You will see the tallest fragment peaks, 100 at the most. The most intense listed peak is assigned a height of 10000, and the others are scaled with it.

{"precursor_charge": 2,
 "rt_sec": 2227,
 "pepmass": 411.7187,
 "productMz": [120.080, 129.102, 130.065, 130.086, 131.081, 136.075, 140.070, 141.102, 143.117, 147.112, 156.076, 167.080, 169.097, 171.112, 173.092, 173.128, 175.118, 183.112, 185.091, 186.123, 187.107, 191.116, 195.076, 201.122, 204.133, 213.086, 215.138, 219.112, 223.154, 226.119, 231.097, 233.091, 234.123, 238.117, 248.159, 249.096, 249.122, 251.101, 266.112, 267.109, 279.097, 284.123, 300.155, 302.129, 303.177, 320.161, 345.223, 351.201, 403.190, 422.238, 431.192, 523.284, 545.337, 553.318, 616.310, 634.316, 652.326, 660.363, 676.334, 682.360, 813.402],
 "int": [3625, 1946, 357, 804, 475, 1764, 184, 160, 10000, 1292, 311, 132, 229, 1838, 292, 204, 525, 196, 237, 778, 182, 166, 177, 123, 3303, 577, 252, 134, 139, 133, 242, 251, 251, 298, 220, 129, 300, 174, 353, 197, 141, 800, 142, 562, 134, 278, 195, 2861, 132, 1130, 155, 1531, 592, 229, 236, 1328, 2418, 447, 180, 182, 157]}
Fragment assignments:
* 147.11 = y_1 +K
* 422.24 = y_3 +FQ
* 523.28 = y_4 +T
* 652.33 = y_5 +E
* 171.11 = b_2 +AV
* 300.16 = b_3 +E
* 129.10 = y_1-H2O
* 130.09 = y_1-NH3
* 634.32 = y_5-H2O
* 143.12 = a_2
* 213.09 = int ET-H2O
* 231.10 = int ET
* 249.12 = int TF
* 120.08 = imm. F
Peptide call: AVETFQK
Match confidence: 0.80
Lower-ranked matches: nothing close

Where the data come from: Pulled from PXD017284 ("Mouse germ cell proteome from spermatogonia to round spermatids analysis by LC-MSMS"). The sample comes from Mus musculus. Experimental condition: material: male germ cells; fraction: fraction 2. Cleaved with trypsin. The instrument in this experiment was Q Exactive HF; ions were fragmented by HCD.